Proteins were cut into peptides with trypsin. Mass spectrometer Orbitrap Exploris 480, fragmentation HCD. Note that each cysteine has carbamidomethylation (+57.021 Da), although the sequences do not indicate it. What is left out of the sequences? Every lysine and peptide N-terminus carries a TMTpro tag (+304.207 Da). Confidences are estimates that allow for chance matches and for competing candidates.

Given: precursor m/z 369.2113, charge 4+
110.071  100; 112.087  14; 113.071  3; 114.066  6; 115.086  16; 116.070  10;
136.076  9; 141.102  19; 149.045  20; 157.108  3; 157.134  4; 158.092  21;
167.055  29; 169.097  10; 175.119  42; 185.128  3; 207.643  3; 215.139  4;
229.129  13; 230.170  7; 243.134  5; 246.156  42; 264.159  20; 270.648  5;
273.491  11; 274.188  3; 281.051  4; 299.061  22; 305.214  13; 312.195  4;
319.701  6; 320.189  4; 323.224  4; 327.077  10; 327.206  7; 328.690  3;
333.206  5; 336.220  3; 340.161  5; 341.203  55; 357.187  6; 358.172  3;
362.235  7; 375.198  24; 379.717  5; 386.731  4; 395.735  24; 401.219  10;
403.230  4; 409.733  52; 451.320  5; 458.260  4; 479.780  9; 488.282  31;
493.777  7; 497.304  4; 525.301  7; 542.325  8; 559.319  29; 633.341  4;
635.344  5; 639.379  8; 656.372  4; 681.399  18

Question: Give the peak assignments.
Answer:
110.071,H immonium
112.087,R-NH3 immonium
136.076,Y immonium
141.102,PA-CO internal
157.108,y1-H2O
157.134,AL-CO internal
158.092,y1-NH3
169.097,PA internal
175.119,y1
185.128,AL internal
215.139,LE-CO internal
229.129,y2-NH3
243.134,LE internal
246.156,y2
273.491,b4^3+
305.214,intact tag
328.690,y6^2+
341.203,b3^2+
357.187,y3-H2O
358.172,y3-NH3
362.235,b1
375.198,y3
401.219,b4-NH3^2+
409.733,b4^2+
458.260,b5^2+
488.282,y4
493.777,b6^2+
497.304,a2
525.301,b2
559.319,y5
656.372,y6
681.399,b3

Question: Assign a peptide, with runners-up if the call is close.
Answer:
  GYRHPALEAR	99%

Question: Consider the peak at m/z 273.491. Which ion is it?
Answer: The identity of the m/z 273.491 peak is b4^3+: the first 4 residues (GYRH), charge 3+.

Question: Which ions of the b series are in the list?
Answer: b1, b2, b3, b4, b5 and b6.

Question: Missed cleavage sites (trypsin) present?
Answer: 1 in total, after R3.

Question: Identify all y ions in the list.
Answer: y1, y2, y3, y4, y5 and y6.